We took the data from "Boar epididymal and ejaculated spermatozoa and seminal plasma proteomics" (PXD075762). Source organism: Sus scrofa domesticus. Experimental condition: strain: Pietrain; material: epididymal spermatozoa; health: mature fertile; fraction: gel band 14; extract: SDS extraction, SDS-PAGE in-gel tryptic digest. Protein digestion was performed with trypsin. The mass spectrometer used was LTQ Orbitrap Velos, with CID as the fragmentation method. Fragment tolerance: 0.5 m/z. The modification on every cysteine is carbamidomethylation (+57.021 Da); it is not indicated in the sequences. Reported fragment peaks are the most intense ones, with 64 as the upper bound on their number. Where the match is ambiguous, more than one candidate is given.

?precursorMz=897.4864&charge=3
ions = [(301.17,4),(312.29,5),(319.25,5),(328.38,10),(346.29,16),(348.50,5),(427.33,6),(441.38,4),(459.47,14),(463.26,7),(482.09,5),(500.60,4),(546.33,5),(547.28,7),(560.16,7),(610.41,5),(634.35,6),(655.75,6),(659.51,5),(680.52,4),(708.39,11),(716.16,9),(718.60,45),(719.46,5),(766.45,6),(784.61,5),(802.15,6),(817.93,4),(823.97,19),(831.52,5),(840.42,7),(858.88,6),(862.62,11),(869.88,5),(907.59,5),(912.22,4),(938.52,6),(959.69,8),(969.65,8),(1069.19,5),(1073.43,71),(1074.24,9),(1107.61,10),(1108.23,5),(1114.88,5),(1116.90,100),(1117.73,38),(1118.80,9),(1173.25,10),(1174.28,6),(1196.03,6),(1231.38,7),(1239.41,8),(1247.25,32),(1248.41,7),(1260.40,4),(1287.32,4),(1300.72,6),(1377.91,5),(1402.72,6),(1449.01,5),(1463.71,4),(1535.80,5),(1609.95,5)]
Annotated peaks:
  301.17 y3-H2O
  319.25 y3
  328.38 b3-H2O
  346.29 b3
  441.38 b4-H2O
  459.47 b4
  546.33 b5
  659.51 y13++
  716.16 y21+++ or y14-H2O++
  718.60 y7
  719.46 y7 M+1
  831.52 y8
  959.69 y9
  1073.43 y21++
  1107.61 y22-H2O++
  1116.90 y22++
  1173.25 y23++
  1449.01 y14
  1535.80 y15
Likeliest peptide: TPFISPLLASQSMSIGTQIGTLKSGR
Match confidence: high, 99%
Alternative assignments: n/a
Precursor mass error: -3.7 ppm
Share of listed intensity explained: 49%
Bond coverage: 10 of 25
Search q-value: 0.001